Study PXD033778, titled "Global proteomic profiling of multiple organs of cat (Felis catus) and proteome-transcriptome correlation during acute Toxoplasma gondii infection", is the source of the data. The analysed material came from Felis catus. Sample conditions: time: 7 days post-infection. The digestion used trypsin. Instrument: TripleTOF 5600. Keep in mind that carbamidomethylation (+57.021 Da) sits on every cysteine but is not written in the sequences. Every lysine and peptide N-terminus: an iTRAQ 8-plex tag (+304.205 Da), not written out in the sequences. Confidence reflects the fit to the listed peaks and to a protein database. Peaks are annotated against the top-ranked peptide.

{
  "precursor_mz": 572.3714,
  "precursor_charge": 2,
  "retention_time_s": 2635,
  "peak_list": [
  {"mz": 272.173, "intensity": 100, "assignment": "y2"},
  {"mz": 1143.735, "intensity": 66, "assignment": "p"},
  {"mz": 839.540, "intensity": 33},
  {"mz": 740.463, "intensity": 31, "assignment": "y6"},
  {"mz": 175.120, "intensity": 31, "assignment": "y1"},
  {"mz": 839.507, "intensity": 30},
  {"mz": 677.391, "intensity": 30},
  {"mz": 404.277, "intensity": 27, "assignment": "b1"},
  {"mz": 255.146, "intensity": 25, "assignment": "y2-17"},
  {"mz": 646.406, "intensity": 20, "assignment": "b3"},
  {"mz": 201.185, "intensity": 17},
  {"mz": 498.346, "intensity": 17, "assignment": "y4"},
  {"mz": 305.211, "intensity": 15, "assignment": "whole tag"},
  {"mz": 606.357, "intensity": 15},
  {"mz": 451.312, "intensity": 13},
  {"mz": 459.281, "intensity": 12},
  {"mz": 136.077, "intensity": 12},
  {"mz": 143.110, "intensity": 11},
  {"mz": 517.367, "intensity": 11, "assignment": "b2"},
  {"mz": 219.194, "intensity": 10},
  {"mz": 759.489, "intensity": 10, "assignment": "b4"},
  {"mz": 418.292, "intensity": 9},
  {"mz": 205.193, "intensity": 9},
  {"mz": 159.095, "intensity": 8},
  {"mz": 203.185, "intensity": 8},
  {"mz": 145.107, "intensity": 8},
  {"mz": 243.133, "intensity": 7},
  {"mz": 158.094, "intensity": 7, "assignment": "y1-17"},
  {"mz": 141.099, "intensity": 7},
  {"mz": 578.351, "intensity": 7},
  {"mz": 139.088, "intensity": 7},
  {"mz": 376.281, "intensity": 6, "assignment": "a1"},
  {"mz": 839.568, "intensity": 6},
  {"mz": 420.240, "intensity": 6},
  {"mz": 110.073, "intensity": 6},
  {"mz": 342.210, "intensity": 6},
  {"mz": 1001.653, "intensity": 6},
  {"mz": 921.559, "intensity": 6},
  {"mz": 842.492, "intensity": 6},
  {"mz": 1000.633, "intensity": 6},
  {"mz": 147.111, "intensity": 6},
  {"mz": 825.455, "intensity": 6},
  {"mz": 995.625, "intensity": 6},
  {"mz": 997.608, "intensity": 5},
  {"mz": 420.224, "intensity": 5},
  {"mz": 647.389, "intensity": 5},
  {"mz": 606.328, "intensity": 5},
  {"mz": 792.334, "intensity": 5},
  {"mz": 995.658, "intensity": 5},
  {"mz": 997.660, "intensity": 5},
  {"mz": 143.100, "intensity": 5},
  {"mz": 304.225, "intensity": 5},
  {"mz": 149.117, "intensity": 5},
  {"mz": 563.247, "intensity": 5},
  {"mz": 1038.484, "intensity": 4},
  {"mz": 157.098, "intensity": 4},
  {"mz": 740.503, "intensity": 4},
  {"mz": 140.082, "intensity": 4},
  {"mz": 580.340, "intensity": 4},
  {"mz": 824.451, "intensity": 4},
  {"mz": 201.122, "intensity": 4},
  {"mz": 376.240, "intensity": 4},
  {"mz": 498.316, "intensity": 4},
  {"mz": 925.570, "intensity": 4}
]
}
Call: VLELIPR
Confidence: near certain, 99%
PTMs: only the fixed ones
Formula: C46[13C]7H94N13[15N]O13
Theoretical neutral mass: 1142.7330 Da
Mass error: -4.2 ppm
Explained intensity: 47%
Backbone bonds with an ion: 6 of 6
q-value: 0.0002
Protein: Target of myb1 membrane trafficking protein (TOM1, A0ABI7Z3R3)
Location: 268-274
Protein's organism: Felis catus